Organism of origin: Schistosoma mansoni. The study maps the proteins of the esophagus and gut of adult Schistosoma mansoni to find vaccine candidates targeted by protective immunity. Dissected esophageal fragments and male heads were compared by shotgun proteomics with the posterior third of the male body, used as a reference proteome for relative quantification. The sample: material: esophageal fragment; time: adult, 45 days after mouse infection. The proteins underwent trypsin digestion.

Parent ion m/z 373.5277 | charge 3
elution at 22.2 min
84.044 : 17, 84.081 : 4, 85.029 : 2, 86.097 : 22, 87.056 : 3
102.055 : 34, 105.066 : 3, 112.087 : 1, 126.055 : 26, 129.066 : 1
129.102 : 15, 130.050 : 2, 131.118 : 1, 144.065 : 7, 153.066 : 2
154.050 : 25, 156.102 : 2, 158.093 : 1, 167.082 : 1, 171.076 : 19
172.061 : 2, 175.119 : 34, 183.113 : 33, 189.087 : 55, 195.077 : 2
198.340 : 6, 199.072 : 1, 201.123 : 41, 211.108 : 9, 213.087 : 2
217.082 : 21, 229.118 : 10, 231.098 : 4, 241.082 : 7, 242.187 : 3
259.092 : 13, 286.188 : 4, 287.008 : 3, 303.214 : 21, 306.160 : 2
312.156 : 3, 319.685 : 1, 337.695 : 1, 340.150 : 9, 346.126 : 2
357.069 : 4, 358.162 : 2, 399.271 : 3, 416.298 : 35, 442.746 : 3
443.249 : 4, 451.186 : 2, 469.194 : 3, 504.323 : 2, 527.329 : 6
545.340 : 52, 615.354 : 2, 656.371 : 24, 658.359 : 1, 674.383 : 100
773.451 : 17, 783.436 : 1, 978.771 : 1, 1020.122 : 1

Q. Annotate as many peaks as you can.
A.
  84.044 imm(E-H2O)
  84.081 imm(K-NH3)
  86.097 imm(L/I)
  102.055 imm(E)
  112.087 imm(R-NH3)
  158.093 y1-NH3
  175.119 y1
  189.087 a2
  199.072 b2-H2O
  201.123 EV-CO internal
  211.108 EV-H2O internal
  217.082 b2
  229.118 EV internal
  231.098 EE-CO internal
  241.082 EE-H2O internal
  242.187 LK internal
  259.092 EE internal
  286.188 y2-NH3
  303.214 y2
  337.695 y5²⁺
  340.150 EEV-H2O internal
  346.126 b3
  358.162 EEV internal
  399.271 y3-NH3
  416.298 y3
  442.746 y7-H2O²⁺
  527.329 y4-H2O
  545.340 y4
  656.371 y5-H2O
  674.383 y5
  773.451 y6

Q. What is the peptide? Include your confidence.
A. SEEVEELKR
Certainty: 0.99

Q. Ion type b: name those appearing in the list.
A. b2 and b3.

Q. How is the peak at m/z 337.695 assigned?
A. The ion y5²⁺ accounts for m/z 337.695: the last 5 residues (EELKR), charge 2+.